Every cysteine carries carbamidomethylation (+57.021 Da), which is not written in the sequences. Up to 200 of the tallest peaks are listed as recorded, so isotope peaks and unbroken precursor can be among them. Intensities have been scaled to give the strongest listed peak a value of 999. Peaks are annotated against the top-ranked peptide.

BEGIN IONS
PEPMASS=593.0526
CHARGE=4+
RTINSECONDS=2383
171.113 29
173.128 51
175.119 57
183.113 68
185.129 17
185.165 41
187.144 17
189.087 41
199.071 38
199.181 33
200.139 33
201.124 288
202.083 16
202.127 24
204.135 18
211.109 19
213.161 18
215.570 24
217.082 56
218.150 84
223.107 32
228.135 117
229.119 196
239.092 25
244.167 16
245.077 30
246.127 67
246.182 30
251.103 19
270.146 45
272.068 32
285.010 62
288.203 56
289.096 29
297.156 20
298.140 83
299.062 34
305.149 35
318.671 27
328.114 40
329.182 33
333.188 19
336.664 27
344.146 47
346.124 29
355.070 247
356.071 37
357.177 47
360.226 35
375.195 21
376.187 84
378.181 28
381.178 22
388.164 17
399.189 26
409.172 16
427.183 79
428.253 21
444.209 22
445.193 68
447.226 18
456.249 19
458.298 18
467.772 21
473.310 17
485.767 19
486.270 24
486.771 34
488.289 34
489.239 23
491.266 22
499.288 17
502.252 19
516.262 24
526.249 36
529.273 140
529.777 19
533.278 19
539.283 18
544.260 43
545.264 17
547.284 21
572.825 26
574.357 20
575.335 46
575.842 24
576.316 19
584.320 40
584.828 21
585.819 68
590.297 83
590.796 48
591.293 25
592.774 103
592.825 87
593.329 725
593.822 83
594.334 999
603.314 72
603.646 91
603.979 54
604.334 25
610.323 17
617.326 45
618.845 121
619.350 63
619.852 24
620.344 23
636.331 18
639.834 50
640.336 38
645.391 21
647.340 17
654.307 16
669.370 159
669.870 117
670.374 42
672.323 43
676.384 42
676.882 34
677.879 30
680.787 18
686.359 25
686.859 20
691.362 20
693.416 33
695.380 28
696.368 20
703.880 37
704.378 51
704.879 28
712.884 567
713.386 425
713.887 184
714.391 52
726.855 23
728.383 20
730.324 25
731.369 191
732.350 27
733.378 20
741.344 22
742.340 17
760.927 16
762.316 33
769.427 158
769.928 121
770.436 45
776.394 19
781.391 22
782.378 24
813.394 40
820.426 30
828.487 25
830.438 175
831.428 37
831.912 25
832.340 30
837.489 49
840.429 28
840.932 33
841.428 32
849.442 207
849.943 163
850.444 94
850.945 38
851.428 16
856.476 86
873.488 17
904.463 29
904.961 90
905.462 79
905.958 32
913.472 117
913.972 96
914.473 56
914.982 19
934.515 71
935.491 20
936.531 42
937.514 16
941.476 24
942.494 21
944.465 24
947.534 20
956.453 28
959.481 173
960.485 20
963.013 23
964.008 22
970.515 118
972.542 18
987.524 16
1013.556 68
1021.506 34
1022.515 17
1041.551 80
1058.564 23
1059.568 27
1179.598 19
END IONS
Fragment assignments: 246.182 -> y2, 360.226 -> y3, 473.310 -> y4, 574.357 -> y5, 645.391 -> y6, 936.531 -> y9, 575.335 -> y11(2+), 618.845 -> y12(2+), 669.370 -> y13(2+), 712.884 -> y14(2+), 769.427 -> y15(2+), 849.442 -> y16(2+), 913.472 -> y17(2+), 963.013 -> y18(2+), 229.119 -> b2, 344.146 -> b3, 445.193 -> b4, 544.260 -> b5, 672.323 -> b6, 703.880 -> y14-H2O(2+), 704.378 -> y14-NH3(2+), 840.932 -> y16-NH3(2+), 904.463 -> y17-H2O(2+), 904.961 -> y17-NH3(2+), 211.109 -> b2-H2O, 427.183 -> b4-H2O, 526.249 -> b5-H2O, 654.307 -> b6-H2O, 201.124 -> a2, 328.114 -> EDT-H2O internal, 329.182 -> TVQ internal, 346.124 -> EDT internal, 388.164 -> VQC internal, 428.253 -> TLNV internal, 444.209 -> DTVQ internal, 202.127 -> a2+i, 545.264 -> b5+i, 575.842 -> y11(2+)+i, 619.350 -> y12(2+)+i, 619.852 -> y12(2+)+2i, 669.870 -> y13(2+)+i, 670.374 -> y13(2+)+2i, 704.879 -> y14-NH3(2+)+i, 713.386 -> y14(2+)+i, 713.887 -> y14(2+)+2i, 714.391 -> y14(2+)+3i, 769.928 -> y15(2+)+i, 770.436 -> y15(2+)+2i, 841.428 -> y16-NH3(2+)+i, 849.943 -> y16(2+)+i, 850.444 -> y16(2+)+2i, 850.945 -> y16(2+)+3i, 905.462 -> y17-NH3(2+)+i, 905.958 -> y17-NH3(2+)+2i, 913.972 -> y17(2+)+i, 914.473 -> y17(2+)+2i, 914.982 -> y17(2+)+3i
Peptide matches:
1. VEDTVQCISTSGRPGHATLNVK: 0.99
Modifications: only the fixed ones | Calculated monoisotopic mass: 2368.1805 Da | Error: +0.3 ppm | Intensity explained: 38% | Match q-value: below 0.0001 | Protein: ADP ribosyltransferase domain-containing protein (Esi_0125_0013, D7FIZ4) | Residues: 284-305 | Organism: Ectocarpus siliculosus | Order taken from the database: V1-E2, G12-R13, P14-H16, V21-K22

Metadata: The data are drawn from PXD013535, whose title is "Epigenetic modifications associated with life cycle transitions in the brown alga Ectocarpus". Sample source (organism): Ectocarpus siliculosus. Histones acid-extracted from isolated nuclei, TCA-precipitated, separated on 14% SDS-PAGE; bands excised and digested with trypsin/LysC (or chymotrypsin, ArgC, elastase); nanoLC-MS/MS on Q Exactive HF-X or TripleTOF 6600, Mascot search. Conditions of this sample: strain: Ec32; material: histones from isolated nuclei; extract: acid-extracted histones, SDS-PAGE gel band, protease digest. The protease here was trypsin. Peptides were fragmented with HCD and the spectra were recorded on Q Exactive HF-X.